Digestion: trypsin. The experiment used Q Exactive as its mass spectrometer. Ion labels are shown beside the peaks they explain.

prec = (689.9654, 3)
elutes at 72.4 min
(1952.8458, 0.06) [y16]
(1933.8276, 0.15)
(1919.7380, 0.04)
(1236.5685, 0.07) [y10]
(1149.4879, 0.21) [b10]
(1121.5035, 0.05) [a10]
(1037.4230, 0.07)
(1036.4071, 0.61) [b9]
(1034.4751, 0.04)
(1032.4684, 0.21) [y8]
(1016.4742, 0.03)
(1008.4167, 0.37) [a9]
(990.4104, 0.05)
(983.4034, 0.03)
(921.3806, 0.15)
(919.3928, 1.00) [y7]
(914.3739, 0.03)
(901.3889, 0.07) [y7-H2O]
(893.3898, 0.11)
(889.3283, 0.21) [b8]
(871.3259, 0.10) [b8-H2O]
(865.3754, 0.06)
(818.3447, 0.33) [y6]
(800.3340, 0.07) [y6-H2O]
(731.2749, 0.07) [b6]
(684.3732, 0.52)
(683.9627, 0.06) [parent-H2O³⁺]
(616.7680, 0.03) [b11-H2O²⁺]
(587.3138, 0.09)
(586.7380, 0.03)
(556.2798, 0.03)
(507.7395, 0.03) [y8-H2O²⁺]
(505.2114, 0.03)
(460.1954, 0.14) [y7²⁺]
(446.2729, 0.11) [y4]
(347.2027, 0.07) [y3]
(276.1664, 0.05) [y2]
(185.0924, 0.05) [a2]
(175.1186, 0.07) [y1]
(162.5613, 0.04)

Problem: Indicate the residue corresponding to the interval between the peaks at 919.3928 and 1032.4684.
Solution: The interval measures 113.0756 and matches leucine or isoleucine (L/I), residue mass 113.0841.

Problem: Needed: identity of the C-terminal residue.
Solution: Arginine (R)

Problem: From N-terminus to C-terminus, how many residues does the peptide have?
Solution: Residues: 17.

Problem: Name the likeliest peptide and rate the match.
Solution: DPEHDHTGFLTEY[+79.9663]VATR
Match probability: 99%
Close rivals: -

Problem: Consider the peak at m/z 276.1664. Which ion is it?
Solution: Identity of m/z 276.1664: y2 - the last 2 residues (TR), charge 1+.

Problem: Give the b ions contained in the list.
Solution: b6, b8, b9 and b10.

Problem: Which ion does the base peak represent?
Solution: The m/z 919.3928 peak is y7, meaning the last 7 residues (TEYVATR), charge 1+.

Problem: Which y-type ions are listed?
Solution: y1, y2, y3, y4, y6, y7, y8, y10 and y16.